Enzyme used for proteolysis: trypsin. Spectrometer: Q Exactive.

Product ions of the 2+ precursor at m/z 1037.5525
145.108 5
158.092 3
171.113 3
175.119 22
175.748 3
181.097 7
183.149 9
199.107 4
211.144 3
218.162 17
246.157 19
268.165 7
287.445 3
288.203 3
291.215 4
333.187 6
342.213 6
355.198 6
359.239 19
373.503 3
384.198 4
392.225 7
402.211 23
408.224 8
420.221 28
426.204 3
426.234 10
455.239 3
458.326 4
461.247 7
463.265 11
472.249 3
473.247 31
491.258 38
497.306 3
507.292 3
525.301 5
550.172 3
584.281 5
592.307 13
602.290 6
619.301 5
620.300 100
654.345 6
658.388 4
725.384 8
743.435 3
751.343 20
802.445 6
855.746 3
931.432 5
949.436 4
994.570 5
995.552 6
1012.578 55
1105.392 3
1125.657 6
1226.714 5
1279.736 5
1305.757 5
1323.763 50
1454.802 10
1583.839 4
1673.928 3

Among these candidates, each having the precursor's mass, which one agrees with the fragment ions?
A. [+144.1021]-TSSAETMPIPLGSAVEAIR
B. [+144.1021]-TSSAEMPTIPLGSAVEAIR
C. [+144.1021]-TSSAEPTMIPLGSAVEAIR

B: [+144.1021]-TSSAEMPTIPLGSAVEAIR. b and y ions matched: 15 for A, 18 for B and 15 for C.

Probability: 0.99
Peak identities: tag ion (145.11), y1-NH3 (158.09), internal LG (171.11), y1 (175.12), internal PT-H2O (181.10), internal IP-CO (183.15), internal PT (199.11), internal IP (211.14), a1 (218.16), b1 (246.16), internal PLG (268.17), y2 (288.20), b2 (333.19), y3-NH3 (342.21), internal PLGS (355.20), y3 (359.24), a3 (392.23), b3-H2O (402.21), b3 (420.22), internal PLGSA (426.23), a4 (463.27), b4-H2O (473.25), b4 (491.26), internal PLGSAV (525.30), a5 (592.31), b5-H2O (602.29), b5 (620.30), y6 (658.39), b6 (751.34), y8 (802.45), b8-H2O (931.43), b8 (949.44), y10-H2O (994.57), y10-NH3 (995.55), y10 (1012.58), y11 (1125.66), y12 (1226.71), y13-H2O (1305.76), y13 (1323.76), y14 (1454.80), y15 (1583.84)